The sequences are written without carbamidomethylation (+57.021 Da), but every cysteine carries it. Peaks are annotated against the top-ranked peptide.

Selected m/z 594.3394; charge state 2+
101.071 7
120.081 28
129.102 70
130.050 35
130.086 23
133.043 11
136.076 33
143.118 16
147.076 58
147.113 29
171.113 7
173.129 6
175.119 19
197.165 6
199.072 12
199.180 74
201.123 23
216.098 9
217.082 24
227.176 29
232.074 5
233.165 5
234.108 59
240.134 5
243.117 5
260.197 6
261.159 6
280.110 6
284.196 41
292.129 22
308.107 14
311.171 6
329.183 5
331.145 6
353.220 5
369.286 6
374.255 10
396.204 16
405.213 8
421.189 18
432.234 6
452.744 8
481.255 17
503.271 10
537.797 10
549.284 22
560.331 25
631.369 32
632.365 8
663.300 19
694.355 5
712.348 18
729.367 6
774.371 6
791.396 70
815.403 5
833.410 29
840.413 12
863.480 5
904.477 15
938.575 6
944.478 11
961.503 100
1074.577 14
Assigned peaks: 961.503 is y8; 199.180 is a2; 791.396 is y6; 129.102 is y1-H2O; 284.196 is b3; 631.369 is y5; 227.176 is b2; 147.113 is y1; 560.331 is y4; 130.086 is y1-NH3; 481.255 is y8(2+); 396.204 is y6(2+); 143.118 is int. LG-CO; 904.477 is y7; 1074.577 is y9; 944.478 is y8-NH3; 133.043 is imm. C(cam); 537.797 is y9(2+); 374.255 is y3; 452.744 is y7(2+); 171.113 is int. LG; 331.145 is int. GLC; 774.371 is y6-NH3; 232.074 is int. CA
Putative IDs:
  LLGLCAWARK (0.99)
Modified residues: only the fixed ones
Molecular formula: C54H90N16O12S
Backbone bonds with an ion: 8 of 9
Measured neutral mass: 1186.664 Da
Stretches of unproven order: A8-R9

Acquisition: Sample conditions: run type: standard. Acquired with HCD fragmentation. The sample consists of synthetic peptides.